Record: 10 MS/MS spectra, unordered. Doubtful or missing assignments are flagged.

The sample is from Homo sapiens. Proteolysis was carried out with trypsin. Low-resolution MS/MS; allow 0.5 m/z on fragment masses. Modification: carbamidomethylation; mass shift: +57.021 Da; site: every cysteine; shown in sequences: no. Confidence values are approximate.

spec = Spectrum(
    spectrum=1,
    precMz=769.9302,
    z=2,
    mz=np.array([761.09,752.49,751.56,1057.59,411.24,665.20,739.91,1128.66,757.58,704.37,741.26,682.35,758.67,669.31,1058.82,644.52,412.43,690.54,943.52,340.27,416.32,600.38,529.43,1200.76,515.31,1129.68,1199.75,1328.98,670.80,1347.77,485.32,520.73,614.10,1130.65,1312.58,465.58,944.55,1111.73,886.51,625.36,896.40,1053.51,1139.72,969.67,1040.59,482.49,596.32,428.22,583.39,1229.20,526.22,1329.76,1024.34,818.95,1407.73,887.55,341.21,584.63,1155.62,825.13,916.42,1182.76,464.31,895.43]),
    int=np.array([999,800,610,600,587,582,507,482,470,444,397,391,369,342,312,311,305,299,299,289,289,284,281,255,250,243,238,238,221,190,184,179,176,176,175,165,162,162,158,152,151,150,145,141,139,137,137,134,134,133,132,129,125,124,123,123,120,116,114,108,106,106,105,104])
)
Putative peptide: (+26.02)-ALEAANGELEVKIR (highly likely)
Modifications: an acetaldehyde adduct on the N-terminus
Matched intensity: 48%
Bonds covered: 10 of 13
Taxon: Homo sapiens
Measured neutral mass: 1537.846 Da
Order not fixed by the main ion series: A1-L2, K12-R14
Marked peaks: 340.27 b(3), 411.24 b(4), 416.32 y(3), 464.31 b(5)-H2O, 482.49 b(5), 515.31 y(4), 529.43 y(9)^2+, 596.32 b(6), 600.38 y(11)^2+, 644.52 y(5), 665.20 y(12)^2+, 757.58 y(6), 761.09 precursor-H2O^2+, 886.51 y(7), 895.43 b(9), 943.52 y(8), 944.55 y(8) M+1, 1024.34 b(10), 1040.59 y(9)-NH3, 1057.59 y(9), 1111.73 y(10)-NH3, 1128.66 y(10), 1129.68 y(10) M+1, 1182.76 y(11)-NH3, 1199.75 y(11), 1328.98 y(12), 1347.77 b(13)-NH3

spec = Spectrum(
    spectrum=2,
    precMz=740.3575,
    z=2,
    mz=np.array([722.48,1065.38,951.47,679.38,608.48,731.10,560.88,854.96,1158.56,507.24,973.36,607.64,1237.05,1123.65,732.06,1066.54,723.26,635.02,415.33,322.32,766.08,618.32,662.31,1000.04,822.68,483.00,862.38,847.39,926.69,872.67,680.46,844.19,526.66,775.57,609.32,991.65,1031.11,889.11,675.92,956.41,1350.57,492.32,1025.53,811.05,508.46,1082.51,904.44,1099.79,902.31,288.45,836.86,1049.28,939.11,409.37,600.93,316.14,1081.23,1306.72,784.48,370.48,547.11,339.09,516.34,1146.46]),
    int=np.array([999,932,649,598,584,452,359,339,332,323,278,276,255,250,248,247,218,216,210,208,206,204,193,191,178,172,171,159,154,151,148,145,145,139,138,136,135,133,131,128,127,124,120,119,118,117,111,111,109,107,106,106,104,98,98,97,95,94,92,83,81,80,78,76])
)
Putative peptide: SDLVNEE(+14.02)ATGQFR (more likely than not) / SDLVNE(+14.02)EATGQFR (less likely)
These differ only in where the modification sits.
Taxon: Homo sapiens
Measured neutral mass: 1478.700 Da
Marked peaks for the leading candidate: 316.14 b(3), 322.32 y(2), 415.33 b(4), 507.24 y(4), 608.48 y(5), 609.32 y(5) M+1, 662.31 y(6)-NH3, 679.38 y(6), 680.46 y(6) M+1, 731.10 precursor-H2O^2+, 822.68 y(7), 951.47 y(8), 956.41 b(9)-NH3, 973.36 b(9), 1065.38 y(9), 1066.54 y(9) M+1, 1146.46 y(10)-H2O, 1158.56 b(11)

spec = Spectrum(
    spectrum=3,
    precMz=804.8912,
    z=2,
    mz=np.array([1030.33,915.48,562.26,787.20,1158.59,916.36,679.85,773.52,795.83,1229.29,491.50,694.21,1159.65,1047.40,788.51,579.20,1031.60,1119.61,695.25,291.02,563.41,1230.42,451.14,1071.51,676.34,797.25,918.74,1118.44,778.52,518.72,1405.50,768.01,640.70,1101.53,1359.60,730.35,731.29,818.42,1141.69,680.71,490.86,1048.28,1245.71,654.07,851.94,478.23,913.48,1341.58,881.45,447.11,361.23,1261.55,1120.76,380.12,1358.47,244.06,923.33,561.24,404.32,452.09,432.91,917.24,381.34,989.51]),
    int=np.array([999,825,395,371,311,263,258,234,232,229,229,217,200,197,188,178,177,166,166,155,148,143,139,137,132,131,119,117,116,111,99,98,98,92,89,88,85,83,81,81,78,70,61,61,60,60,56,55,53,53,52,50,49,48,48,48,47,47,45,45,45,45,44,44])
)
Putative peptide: SYEAQDPE(+14.02)IASLSGK (highly likely)
Modifications: methylation on E8
Matched intensity: 53%
Bonds covered: 11 of 14
Taxon: Homo sapiens
Measured neutral mass: 1607.768 Da
Order not fixed by the main ion series: S1-Y2, E8-I9, G14-K15
Marked peaks: 291.02 y(3), 380.12 b(3), 404.32 y(4), 451.14 b(4), 452.09 b(4) M+1, 561.24 b(5)-H2O, 562.26 y(6), 563.41 y(6) M+1, 579.20 b(5), 676.34 b(6)-H2O, 679.85 y(13)^2+, 694.21 b(6), 795.83 precursor-H2O^2+, 818.42 y(8), 915.48 y(9), 1030.33 y(10), 1047.40 b(9), 1048.28 b(9) M+1, 1118.44 b(10), 1158.59 y(11), 1159.65 y(11) M+1, 1341.58 y(13)-NH3, 1405.50 b(13)

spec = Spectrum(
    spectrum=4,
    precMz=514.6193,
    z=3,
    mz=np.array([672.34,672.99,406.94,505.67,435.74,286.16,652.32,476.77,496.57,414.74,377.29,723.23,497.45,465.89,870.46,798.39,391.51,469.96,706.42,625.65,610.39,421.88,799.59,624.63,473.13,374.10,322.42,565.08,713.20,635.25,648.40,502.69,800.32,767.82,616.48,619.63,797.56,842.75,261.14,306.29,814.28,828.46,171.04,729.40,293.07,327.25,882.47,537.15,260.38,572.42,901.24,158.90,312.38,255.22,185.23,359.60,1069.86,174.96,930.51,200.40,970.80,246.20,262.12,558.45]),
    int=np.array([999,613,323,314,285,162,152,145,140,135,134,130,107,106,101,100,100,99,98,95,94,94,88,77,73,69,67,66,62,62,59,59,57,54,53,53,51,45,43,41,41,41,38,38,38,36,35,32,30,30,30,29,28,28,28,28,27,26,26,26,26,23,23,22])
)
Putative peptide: VVSQYHE(+14.02)LVVQAR (more likely than not)
Measured neutral mass: 1540.836 Da
Marked peaks: 246.20 y(2), 286.16 b(3), 374.10 y(3), 377.29 y(9)^3+, 414.74 y(7)^2+, 476.77 b(8)-H2O^2+, 565.08 y(9)^2+, 572.42 y(5), 672.34 y(11)^2+, 828.46 y(7)

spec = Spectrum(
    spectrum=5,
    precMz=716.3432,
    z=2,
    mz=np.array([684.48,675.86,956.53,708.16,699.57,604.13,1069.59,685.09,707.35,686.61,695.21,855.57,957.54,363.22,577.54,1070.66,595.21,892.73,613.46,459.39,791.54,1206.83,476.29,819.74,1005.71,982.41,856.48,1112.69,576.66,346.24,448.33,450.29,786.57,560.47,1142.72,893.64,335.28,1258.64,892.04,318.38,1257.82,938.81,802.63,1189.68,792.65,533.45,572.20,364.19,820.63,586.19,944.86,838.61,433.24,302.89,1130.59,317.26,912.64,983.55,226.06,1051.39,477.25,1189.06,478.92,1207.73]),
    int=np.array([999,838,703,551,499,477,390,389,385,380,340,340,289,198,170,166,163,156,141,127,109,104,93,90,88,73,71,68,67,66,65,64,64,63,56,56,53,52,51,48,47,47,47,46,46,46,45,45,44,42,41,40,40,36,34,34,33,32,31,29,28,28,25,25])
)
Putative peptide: (+26.02)-QAHLTNQYM(+15.99)QR (highly likely)
Modifications: an acetaldehyde adduct on the N-terminus and oxidation on M9
Matched intensity: 47%
Bonds covered: 7 of 10
Taxon: Homo sapiens
Measured neutral mass: 1430.672 Da
Order not fixed by the main ion series: Q1-A2, N6-Q7, M9-Q10
Marked peaks: 335.28 a(3), 346.24 b(3)-NH3, 363.22 b(3), 364.19 b(3) M+1, 448.33 a(4), 450.29 y(3), 459.39 b(4)-NH3, 476.29 b(4), 477.25 b(4) M+1, 478.92 y(7)^2+, 560.47 b(5)-NH3, 577.54 b(5), 595.21 y(9)-H2O^2+ or y(4)-H2O, 604.13 y(9)^2+, 613.46 y(4), 707.35 precursor-H2O^2+, 791.54 a(7), 802.63 b(7)-NH3, 819.74 b(7), 820.63 b(7) M+1, 838.61 y(6)-NH3, 855.57 y(6), 856.48 y(6) M+1, 956.53 y(7), 957.54 y(7) M+1, 1069.59 y(8), 1070.66 y(8) M+1, 1112.69 b(9)-NH3, 1189.68 y(9)-NH3, 1206.83 y(9), 1207.73 y(9) M+1, 1257.82 b(10)

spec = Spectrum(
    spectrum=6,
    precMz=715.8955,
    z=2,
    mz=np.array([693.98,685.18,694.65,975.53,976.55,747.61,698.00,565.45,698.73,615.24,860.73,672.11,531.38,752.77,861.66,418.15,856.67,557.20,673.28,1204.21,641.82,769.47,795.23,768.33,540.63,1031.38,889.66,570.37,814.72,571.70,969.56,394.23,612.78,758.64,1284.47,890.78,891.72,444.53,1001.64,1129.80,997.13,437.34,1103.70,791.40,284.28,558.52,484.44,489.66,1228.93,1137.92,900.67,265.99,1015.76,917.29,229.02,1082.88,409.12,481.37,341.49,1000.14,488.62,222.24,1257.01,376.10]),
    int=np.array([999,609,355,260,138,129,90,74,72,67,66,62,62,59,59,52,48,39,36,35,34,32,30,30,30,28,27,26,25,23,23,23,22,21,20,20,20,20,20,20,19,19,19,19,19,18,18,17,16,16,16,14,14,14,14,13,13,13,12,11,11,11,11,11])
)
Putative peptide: not identified
Measured neutral mass: 1429.776 Da

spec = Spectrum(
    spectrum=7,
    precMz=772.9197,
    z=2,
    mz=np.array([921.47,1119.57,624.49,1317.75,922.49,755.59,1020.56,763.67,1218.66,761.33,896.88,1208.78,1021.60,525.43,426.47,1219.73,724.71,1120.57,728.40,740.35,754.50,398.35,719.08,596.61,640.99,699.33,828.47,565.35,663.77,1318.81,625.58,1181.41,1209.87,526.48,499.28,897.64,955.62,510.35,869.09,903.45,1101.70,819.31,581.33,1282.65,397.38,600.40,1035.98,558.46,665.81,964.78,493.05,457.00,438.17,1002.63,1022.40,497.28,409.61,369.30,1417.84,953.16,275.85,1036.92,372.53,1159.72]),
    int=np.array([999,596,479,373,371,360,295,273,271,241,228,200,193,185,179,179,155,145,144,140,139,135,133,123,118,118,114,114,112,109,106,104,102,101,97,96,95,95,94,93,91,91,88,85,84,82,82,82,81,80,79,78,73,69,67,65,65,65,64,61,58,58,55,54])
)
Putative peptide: KVVVVVPNEEDW(+3.99)K (highly likely)
Modifications: oxidation to kynurenine on W12
Matched intensity: 53%
Bonds covered: 7 of 12
Taxon: Homo sapiens
Measured neutral mass: 1543.825 Da
Order not fixed by the main ion series: K1-V2, P7-E9, E10-D11, W12-K13
Marked peaks: 398.35 a(4), 426.47 b(4), 525.43 b(5), 581.33 y(4), 624.49 b(6), 625.58 b(6) M+1, 903.45 y(7)-H2O, 921.47 y(7), 922.49 y(7) M+1, 964.78 b(9), 1002.63 y(8)-H2O, 1020.56 y(8), 1021.60 y(8) M+1, 1119.57 y(9), 1120.57 y(9) M+1, 1208.78 b(11), 1209.87 b(11) M+1, 1218.66 y(10), 1219.73 y(10) M+1, 1317.75 y(11), 1318.81 y(11) M+1

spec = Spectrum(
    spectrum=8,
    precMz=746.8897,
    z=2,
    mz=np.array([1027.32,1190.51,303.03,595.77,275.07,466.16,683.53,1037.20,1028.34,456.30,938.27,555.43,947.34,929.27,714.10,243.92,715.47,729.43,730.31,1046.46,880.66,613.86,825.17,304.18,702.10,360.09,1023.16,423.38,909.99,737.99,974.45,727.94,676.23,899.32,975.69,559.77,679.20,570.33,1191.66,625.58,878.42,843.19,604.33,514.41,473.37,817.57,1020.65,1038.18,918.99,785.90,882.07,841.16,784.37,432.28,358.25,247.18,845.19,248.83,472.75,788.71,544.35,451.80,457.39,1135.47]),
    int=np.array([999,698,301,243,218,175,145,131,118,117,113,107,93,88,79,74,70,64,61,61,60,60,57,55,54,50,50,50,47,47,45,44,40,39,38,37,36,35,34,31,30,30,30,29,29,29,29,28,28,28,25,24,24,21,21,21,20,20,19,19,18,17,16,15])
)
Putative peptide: (+26.02)-IYYPDFIVPDPK (highly likely)
Modifications: an acetaldehyde adduct on the N-terminus
Matched intensity: 63%
Bonds covered: 6 of 11
Taxon: Homo sapiens
Measured neutral mass: 1491.765 Da
Order not fixed by the main ion series: I1-Y2, P4-F6, P9-D10, P11-K12
Marked peaks: 243.92 y(2), 275.07 a(2), 303.03 b(2), 456.30 y(4), 457.39 y(4) M+1, 466.16 b(3), 555.43 y(5), 595.77 y(10)^2+, 825.17 b(6), 938.27 b(7), 1027.32 y(9), 1028.34 y(9) M+1, 1037.20 b(8), 1038.18 b(8) M+1, 1190.51 y(10), 1191.66 y(10) M+1

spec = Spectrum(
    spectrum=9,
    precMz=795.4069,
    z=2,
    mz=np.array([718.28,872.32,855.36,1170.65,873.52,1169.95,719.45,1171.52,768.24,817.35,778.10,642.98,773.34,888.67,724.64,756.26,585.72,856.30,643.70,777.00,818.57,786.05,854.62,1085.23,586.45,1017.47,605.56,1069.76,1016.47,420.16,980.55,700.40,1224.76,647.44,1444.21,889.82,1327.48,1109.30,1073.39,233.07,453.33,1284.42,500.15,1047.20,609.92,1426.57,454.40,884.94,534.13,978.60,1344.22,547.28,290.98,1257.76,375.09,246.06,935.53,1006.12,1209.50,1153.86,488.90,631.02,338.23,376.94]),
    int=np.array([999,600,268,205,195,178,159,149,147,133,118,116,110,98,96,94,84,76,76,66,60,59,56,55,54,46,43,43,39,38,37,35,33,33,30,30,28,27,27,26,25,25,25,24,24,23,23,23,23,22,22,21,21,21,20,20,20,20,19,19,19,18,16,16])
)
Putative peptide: AAYNPGQAVPW(+3.99)NAVK (highly likely)
Modifications: oxidation to kynurenine on W11
Matched intensity: 65%
Bonds covered: 9 of 14
Taxon: Homo sapiens
Measured neutral mass: 1588.799 Da
Order not fixed by the main ion series: P10-A13, V14-K15
Marked peaks: 246.06 y(2), 420.16 b(4), 500.15 b(5)-NH3, 585.72 y(11)^2+, 642.98 y(12)^2+, 700.40 y(6)-H2O, 718.28 y(6), 719.45 y(6) M+1, 724.64 y(13)^2+, 756.26 b(8)-NH3, 773.34 b(8), 817.35 y(7), 855.36 b(9)-NH3, 856.30 b(9)-NH3 M+1, 872.32 b(9), 888.67 y(8), 889.82 y(8) M+1, 1016.47 y(9), 1073.39 y(10), 1170.65 y(11), 1171.52 y(11) M+1, 1327.48 b(13)-NH3, 1426.57 b(14)-NH3

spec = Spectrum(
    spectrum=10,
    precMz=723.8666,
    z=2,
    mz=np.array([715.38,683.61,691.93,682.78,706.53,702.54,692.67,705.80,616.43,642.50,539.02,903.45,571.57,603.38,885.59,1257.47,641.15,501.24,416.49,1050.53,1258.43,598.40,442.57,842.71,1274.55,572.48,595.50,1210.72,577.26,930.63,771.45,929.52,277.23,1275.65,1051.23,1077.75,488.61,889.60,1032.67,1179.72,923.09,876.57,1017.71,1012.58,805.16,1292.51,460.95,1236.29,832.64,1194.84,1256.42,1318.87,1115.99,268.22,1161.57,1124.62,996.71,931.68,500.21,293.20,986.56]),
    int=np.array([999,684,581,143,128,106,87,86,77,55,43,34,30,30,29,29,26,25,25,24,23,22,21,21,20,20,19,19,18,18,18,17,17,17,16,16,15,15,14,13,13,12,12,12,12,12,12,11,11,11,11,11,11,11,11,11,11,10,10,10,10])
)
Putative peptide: not identified
Measured neutral mass: 1445.719 Da